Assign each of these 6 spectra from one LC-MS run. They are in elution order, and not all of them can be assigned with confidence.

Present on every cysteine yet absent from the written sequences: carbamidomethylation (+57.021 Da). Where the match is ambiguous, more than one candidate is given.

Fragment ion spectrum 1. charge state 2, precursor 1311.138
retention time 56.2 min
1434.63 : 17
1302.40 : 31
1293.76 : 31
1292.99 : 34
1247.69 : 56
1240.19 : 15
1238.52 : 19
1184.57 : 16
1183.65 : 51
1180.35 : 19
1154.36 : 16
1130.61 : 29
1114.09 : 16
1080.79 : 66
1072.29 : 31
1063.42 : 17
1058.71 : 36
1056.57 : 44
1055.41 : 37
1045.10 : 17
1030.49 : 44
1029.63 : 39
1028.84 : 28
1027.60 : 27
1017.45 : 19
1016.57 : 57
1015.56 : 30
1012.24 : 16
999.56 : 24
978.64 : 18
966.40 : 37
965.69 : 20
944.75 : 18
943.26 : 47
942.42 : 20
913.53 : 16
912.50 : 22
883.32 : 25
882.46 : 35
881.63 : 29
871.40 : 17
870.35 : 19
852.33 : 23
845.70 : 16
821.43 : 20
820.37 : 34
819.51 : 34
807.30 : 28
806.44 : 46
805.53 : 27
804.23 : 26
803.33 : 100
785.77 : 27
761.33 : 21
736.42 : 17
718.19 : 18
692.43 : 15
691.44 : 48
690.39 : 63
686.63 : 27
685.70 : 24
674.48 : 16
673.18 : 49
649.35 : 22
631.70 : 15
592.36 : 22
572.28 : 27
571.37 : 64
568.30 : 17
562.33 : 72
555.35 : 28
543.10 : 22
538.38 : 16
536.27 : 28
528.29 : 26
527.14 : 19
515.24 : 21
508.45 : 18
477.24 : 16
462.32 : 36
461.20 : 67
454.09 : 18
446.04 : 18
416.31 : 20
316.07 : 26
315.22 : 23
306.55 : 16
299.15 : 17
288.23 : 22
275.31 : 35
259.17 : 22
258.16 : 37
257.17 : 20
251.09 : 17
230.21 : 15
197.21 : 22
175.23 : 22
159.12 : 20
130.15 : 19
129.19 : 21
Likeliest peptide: DEGLRPHHIQSYGNPVEQTWQK via the M+2 peak (confidence 0.85); or DEGLRPHHIQSYGN(+0.98)PVEQTWQK via the M+1 peak (confidence 0.05); or DEGLRPHHIQSYGNPVEQ(+0.98)TWQK via the M+1 peak (confidence 0.05)
Deamidation and a 13C precursor both add about 1 Da.
Ion assignments (best match): 129.19 -> y1-H2O | 159.12 -> imm(W) | 257.17 -> y2-H2O | 275.31 -> y2 | 461.20 -> y3 | 562.33 -> y4 | 571.37 -> b5 | 572.28 -> b5 isotope | 690.39 -> y5 | 805.53 -> b7 | 819.51 -> y6 | 942.42 -> b8 | 1015.56 -> y8 | 1027.60 -> a9 | 1029.63 -> b18++ | 1055.41 -> b9 | 1183.65 -> b10 | 1184.57 -> b10 isotope

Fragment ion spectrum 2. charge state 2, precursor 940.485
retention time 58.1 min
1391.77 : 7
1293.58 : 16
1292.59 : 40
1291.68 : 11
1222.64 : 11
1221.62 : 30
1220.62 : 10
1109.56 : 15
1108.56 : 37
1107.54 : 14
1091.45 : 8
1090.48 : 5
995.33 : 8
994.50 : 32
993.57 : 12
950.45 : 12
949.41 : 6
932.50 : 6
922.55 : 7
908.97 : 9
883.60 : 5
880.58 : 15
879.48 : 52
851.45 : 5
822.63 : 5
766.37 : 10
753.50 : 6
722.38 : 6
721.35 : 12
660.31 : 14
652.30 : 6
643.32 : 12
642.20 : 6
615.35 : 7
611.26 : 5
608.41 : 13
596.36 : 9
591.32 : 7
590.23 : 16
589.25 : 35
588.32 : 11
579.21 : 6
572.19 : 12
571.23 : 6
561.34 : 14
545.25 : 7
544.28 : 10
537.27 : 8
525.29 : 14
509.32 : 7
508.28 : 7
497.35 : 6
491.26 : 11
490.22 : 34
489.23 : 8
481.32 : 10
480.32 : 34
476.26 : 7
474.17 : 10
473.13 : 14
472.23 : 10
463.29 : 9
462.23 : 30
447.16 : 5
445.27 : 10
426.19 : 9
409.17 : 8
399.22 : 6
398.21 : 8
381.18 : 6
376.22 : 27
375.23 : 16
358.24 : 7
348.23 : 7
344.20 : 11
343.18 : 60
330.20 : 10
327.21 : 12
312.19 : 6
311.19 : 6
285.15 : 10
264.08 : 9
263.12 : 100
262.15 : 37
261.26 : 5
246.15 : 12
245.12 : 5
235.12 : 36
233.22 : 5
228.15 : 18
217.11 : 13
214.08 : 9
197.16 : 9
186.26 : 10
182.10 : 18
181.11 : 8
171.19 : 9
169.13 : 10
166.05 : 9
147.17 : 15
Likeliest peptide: NM(+15.99)IN(+0.98)VALNNGTLQHPVK (confidence 0.45); or N(+0.98)M(+15.99)INVALNNGTLQHPVK (confidence 0.25); or NM(+15.99)INVALNN(+0.98)GTLQHPVK (confidence 0.20); or NM(+15.99)INVALN(+0.98)NGTLQHPVK (confidence 0.05)
The fragments leave the site open.
Ion assignments (best match): 147.17 -> y1 | 228.15 -> y2-H2O | 245.12 -> b2-NH3 | 246.15 -> y2 | 262.15 -> b2 | 343.18 -> y3 | 358.24 -> b3-NH3 | 375.23 -> b3 | 462.23 -> a4 or y4-H2O | 472.23 -> b4-H2O | 473.13 -> b4-NH3 | 480.32 -> y4 | 481.32 -> y4 isotope | 490.22 -> b4 | 491.26 -> b4 isotope | 497.35 -> y9++ | 561.34 -> a5 | 571.23 -> b5-H2O | 572.19 -> b5-NH3 | 589.25 -> b5 | 590.23 -> b5 isotope | 608.41 -> y5 | 642.20 -> b6-H2O | 643.32 -> b6-NH3 | 660.31 -> b6 | 721.35 -> y6 | 722.38 -> y6 isotope | 753.50 -> y14++ | 822.63 -> y7 | 879.48 -> y8 | 880.58 -> y8 isotope | 883.60 -> y16++ | 993.57 -> y9 | 1090.48 -> y10-NH3 | 1107.54 -> y10 | 1220.62 -> y11 | 1291.68 -> y12

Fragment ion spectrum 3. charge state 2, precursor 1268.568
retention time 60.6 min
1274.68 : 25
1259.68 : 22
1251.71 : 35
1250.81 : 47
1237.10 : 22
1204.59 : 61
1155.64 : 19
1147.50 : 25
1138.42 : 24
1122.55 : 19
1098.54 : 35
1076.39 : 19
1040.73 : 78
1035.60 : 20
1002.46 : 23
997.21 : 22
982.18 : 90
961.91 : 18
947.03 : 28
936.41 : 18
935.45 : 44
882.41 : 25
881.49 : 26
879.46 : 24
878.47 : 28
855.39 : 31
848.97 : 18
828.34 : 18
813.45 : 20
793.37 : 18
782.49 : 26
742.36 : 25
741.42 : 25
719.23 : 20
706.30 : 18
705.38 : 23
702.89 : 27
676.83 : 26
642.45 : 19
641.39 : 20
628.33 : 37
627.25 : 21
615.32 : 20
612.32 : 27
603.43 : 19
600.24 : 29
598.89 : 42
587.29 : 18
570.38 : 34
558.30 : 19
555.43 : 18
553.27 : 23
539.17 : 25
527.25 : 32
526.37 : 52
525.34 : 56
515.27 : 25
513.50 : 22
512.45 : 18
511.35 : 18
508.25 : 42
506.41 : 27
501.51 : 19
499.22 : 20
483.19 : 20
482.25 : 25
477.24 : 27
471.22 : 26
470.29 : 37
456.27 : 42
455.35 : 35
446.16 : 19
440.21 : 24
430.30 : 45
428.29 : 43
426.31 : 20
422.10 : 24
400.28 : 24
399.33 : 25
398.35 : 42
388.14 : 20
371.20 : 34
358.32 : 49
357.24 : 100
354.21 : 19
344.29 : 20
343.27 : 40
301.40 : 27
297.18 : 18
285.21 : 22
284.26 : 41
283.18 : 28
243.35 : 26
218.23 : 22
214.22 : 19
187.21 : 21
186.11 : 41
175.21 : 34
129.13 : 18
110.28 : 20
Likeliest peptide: LENVSVGCCGMAGTYGHELTNHK via the M+2 peak (confidence 0.99)
Ion assignments: 129.13 -> y1-H2O | 284.26 -> y2 | 357.24 -> b3 | 398.35 -> y3 | 428.29 -> a4 | 456.27 -> b4 | 482.25 -> y4-NH3 | 499.22 -> y4 | 515.27 -> a5 | 525.34 -> b5-H2O | 612.32 -> y5 | 741.42 -> y6 | 878.47 -> y7 | 935.45 -> y8 | 936.41 -> y8 isotope | 947.03 -> y17++ | 1002.46 -> b9-NH3 | 1076.39 -> b10 | 1098.54 -> y9

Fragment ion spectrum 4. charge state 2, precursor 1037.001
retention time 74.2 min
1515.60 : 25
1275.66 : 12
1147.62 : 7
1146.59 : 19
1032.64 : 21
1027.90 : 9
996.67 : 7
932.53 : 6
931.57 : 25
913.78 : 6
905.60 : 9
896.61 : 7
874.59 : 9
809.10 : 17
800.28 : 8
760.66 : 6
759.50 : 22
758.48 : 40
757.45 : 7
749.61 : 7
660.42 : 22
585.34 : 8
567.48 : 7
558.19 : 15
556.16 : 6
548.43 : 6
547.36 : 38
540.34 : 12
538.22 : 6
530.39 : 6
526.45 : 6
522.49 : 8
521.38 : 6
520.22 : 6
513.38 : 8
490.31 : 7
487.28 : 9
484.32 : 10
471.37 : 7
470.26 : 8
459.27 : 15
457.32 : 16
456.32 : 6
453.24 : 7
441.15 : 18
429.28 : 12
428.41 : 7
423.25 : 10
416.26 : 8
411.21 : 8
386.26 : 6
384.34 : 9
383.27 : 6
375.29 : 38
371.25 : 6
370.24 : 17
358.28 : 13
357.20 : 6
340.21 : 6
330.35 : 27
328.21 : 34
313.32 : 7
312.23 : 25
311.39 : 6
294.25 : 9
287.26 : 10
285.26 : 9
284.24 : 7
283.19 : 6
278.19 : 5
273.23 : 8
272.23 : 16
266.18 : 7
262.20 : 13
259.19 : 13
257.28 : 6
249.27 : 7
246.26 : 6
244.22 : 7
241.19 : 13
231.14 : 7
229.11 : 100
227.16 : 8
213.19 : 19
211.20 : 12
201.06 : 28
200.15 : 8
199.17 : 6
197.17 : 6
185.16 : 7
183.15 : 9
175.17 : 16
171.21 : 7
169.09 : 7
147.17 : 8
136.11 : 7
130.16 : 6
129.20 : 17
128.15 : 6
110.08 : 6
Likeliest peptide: no peptide assigned

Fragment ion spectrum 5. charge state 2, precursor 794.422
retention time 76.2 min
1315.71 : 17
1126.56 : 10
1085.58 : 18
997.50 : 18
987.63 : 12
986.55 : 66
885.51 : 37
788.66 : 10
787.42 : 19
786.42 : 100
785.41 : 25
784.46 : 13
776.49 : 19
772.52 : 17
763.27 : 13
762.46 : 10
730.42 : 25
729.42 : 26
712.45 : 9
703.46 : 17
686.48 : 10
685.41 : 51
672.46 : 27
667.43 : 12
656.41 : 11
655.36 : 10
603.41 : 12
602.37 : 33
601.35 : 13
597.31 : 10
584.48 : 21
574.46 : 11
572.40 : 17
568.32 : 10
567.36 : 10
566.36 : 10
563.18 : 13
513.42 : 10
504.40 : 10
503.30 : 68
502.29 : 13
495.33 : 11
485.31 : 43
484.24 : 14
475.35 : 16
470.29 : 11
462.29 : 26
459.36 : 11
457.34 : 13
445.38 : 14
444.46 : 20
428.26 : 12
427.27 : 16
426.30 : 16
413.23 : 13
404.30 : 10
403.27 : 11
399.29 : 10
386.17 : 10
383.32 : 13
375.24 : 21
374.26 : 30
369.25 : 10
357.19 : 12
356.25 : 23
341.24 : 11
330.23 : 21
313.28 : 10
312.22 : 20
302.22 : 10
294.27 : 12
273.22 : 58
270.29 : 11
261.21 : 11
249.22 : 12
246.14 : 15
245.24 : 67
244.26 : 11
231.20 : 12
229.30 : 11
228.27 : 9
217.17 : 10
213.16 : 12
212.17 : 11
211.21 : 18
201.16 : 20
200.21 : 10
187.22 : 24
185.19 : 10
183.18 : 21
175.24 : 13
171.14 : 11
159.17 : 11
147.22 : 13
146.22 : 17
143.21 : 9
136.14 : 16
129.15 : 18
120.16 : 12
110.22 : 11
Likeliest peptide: (+26.02)-VFTEVTVGGPLSNNK (confidence 0.85); or something else (confidence 0.15)
Ion assignments: 120.16 -> imm(F) | 129.15 -> y1-H2O | 245.24 -> a2 | 261.21 -> y2 | 273.22 -> b2 | 356.25 -> b3-H2O | 374.26 -> b3 | 375.24 -> y3 | 462.29 -> y4 | 475.35 -> a4 | 485.31 -> b4-H2O | 503.30 -> b4 | 504.40 -> b4 isotope | 574.46 -> a5 | 602.37 -> b5 | 603.41 -> b5 isotope | 655.36 -> y6-NH3 | 672.46 -> y6 | 685.41 -> b6-H2O | 686.48 -> b6-H2O isotope | 703.46 -> b6 | 712.45 -> y7-NH3 | 729.42 -> y7 | 784.46 -> b7-H2O | 786.42 -> y8 | 787.42 -> y8 isotope | 885.51 -> y9 | 986.55 -> y10 | 987.63 -> y10 isotope | 1085.58 -> y11 | 1126.56 -> b11 | 1315.71 -> y13

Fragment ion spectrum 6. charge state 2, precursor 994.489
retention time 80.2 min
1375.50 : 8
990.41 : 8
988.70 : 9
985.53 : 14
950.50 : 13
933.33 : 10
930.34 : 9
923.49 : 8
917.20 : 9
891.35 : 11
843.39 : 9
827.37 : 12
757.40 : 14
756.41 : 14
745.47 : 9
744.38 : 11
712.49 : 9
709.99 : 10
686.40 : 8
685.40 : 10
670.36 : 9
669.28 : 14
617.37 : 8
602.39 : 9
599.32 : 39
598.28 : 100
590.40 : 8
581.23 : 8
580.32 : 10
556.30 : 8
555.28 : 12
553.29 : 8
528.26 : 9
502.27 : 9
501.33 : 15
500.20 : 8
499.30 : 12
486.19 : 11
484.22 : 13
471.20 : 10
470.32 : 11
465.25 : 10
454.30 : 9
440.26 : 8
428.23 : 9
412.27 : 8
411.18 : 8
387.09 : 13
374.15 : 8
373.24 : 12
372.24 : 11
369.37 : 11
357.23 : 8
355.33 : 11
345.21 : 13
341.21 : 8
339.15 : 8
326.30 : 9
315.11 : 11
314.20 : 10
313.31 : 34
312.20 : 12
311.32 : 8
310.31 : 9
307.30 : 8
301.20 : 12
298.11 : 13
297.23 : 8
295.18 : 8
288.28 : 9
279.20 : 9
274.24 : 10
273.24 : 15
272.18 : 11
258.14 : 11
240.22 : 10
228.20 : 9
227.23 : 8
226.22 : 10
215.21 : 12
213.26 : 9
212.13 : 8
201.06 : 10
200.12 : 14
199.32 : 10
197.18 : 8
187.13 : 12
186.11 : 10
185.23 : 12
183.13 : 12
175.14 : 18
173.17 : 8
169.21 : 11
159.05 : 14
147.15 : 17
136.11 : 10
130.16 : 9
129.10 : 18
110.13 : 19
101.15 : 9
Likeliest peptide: LAQWWAEFQASAPPEQK via the M+1 peak (confidence 0.99)
Ion assignments: 129.10 -> y1-H2O | 147.15 -> y1 | 159.05 -> imm(W) | 185.23 -> b2 | 258.14 -> y2-NH3 | 295.18 -> b3-H2O | 313.31 -> b3 | 484.22 -> y4-NH3 | 499.30 -> b4 | 501.33 -> y4 | 580.32 -> y5-H2O | 598.28 -> y5 | 599.32 -> y5 isotope | 669.28 -> y6 | 685.40 -> b5 | 756.41 -> b6 or y7 | 827.37 -> y8

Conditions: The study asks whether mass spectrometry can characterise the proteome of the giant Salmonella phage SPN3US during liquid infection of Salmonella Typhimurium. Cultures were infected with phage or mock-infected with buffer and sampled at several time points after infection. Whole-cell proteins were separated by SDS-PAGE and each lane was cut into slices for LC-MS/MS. Sample details: organism: Salmonella enterica serovar Typhimurium; material: cells; medium: M9CA medium with glucose. Protease for the digest: trypsin. Instrument used: Orbitrap Fusion Lumos. The fragment scans are low resolution (about ±0.5 m/z).